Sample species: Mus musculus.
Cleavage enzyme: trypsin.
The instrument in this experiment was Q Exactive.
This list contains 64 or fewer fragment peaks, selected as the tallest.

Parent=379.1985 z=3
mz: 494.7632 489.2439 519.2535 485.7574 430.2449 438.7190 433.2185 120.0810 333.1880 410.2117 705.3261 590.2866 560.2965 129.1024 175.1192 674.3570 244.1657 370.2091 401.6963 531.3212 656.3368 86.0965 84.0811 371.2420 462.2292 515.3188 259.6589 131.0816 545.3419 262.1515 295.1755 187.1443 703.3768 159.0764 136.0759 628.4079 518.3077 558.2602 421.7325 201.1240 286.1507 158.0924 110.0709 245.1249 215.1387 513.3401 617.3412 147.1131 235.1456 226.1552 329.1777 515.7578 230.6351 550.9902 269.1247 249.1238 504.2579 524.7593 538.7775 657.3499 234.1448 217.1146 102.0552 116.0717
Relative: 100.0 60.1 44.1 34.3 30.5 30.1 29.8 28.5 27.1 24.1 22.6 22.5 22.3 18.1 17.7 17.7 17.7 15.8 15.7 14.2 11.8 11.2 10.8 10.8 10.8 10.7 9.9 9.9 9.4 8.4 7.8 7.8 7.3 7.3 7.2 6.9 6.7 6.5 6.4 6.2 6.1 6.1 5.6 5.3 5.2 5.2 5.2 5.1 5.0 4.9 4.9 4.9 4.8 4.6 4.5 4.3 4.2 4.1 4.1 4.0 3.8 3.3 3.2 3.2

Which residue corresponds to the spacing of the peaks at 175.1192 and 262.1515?
gap=87.0323; residue=serine (S); residue mass=87.0320

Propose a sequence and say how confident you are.
#1 FERIAGEASR, very high

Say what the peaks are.
y1+: 175.12
y2+: 262.15
y3+: 333.19
y4+: 462.23
y5+: 519.25
y6+: 590.29
y7+: 703.38
y8++: 430.24
y9++: 494.76
b3+: 433.22
b3++: 217.11
b5+: 617.34
b6+: 674.36
y1-NH3+: 158.09
y2-NH3+: 245.12
y8-NH3++: 421.73
y9-H2O++: 485.76
b6-NH3++: 329.18
a2+: 249.12
int(AS-CO): 131.08
int(AS): 159.08
int(ER): 286.15
immonium L/I: 86.10
immonium E: 102.06
immonium F: 120.08